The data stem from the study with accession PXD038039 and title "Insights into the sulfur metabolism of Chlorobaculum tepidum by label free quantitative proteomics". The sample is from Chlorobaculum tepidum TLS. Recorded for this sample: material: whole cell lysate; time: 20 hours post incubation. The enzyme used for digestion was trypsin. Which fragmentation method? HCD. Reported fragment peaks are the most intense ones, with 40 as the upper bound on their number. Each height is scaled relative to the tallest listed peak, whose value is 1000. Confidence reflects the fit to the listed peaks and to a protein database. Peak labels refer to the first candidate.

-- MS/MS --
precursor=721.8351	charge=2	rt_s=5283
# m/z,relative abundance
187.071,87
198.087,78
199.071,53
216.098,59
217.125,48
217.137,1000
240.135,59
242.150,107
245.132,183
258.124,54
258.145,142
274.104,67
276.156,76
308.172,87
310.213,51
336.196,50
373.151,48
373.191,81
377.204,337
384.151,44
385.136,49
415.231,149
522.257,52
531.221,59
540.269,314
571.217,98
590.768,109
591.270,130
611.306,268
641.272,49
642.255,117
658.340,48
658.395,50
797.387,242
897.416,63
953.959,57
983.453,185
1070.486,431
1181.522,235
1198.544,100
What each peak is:
  276.156 y(2)
  377.204 y(3)
  540.269 y(4)
  611.306 y(5)
  797.387 y(6)
  983.453 y(8)
  1070.486 y(9)
  1198.544 y(10)
  245.132 b(2)
  373.191 b(3)
  258.145 y(2)-H2O
  522.257 y(4)-H2O
  1181.522 y(10)-NH3
  590.768 y(10)-H2O^2
  217.137 a(2)
  187.071 int. GE
  198.087 int. QS-H2O
  216.098 int. QS
  242.150 int. LQ
  258.124 int. WA
  274.104 int. SGE
  373.151 int. GEW
  591.270 y(10)-H2O^2 isotope
Ranking:
- MLQSGEWAYTEK [99%]
Mods: none
Formula: C64H95N15O21S
Matched intensity: 79%
Bond coverage: 8 of 11
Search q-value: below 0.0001
Protein's organism: Chlorobaculum tepidum
Observed mass: 1441.656 Da